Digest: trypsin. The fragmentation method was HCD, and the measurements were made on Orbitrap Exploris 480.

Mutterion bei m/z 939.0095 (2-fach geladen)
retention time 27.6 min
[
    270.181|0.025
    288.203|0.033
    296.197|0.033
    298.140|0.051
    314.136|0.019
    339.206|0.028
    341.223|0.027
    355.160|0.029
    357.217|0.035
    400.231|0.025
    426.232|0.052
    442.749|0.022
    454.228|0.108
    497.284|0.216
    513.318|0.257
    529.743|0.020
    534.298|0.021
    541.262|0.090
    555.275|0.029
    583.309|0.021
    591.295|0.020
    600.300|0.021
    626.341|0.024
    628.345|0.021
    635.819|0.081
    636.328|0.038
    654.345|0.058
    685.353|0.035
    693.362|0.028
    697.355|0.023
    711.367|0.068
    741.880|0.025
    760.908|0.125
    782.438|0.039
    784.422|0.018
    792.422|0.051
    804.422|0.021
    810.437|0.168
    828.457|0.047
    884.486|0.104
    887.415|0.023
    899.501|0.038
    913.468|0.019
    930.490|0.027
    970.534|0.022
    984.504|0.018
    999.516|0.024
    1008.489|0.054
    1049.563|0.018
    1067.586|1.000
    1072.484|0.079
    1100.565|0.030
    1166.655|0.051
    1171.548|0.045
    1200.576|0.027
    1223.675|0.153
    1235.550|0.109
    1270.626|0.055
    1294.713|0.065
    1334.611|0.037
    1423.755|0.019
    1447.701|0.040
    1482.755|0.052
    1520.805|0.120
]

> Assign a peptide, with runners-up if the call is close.
LGVSPEAGVPAASIDPAAVR [0.99]

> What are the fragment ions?
1067.59 y11
513.32 y5
810.44 b9
1223.68 y13
760.91 y16++
1520.81 y16
454.23 internal-PEAGV
711.37 b8
1294.71 y14
654.35 b7
1166.66 y12
792.42 b9-H2O
298.14 internal-PEA
828.46 y8
782.44 a9
899.50 y9
357.22 b4
355.16 internal-PEAG
555.28 internal-PAASID
693.36 b8-H2O
339.21 b4-H2O
930.49 prec-NH3++
270.18 b3
970.53 y10
804.42 y17++
583.31 b6
628.35 y6
534.30 y11++
314.14 internal-SPE
1423.76 y15
1049.56 b12

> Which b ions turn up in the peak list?
b3, b4, b6, b7, b8, b9 and b12.

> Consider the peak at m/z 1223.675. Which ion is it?
Identity of m/z 1223.675: y13 - the last 13 residues (GVPAASIDPAAVR), charge 1+.